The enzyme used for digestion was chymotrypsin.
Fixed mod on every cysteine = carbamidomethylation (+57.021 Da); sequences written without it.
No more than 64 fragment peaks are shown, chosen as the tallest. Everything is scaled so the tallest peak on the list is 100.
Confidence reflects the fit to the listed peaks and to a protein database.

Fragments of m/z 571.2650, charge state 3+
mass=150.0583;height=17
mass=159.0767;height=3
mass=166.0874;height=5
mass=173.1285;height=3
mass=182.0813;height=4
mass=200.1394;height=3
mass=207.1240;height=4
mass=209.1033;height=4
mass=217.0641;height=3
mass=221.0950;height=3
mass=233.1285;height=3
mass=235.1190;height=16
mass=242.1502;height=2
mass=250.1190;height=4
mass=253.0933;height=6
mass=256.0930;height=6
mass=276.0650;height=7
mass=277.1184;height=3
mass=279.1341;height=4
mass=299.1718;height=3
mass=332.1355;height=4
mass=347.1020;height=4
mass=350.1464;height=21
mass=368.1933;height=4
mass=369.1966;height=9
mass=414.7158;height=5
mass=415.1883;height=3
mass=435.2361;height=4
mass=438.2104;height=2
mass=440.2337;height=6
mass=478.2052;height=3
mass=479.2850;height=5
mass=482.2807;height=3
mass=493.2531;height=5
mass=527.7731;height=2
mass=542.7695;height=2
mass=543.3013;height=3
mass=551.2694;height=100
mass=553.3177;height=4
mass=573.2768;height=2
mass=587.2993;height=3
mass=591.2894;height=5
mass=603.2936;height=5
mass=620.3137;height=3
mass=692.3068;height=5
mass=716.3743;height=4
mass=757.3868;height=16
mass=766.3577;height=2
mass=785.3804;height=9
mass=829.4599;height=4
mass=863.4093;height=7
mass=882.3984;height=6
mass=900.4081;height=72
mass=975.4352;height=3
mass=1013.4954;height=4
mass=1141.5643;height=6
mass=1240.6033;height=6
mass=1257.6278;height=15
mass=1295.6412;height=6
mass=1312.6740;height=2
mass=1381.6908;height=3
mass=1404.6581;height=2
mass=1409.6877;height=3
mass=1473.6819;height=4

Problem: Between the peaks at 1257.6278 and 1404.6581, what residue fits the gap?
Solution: The separation is 147.0303, consistent with methionine (M) with oxidation at residue mass 147.0354.

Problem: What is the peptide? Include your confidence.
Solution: DCAKKIIQNEGM[+15.9949]SAM [almost certain]

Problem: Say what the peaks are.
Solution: 150.06 (y1), 221.10 (y2), 276.07 (b2), 347.10 (b3), 603.29 (b5), 716.37 (b6), 829.46 (b7), 1257.63 (b11), 1404.66 (b12), 527.77 (b9-NH3(2+)), 1240.60 (b11-NH3), 620.31 (b11-H2O(2+)), 1473.68 (b13-H2O)

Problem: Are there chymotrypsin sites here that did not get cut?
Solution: The peptide contains none.

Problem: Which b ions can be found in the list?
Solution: b2, b3, b5, b6, b7, b11 and b12.

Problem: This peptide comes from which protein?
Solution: ADP/ATP translocase (ant-1.1, O45865), residues 258 to 272.

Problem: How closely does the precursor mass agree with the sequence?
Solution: The calculated m/z equals 571.2652; accordingly, the error equals -0.4 ppm.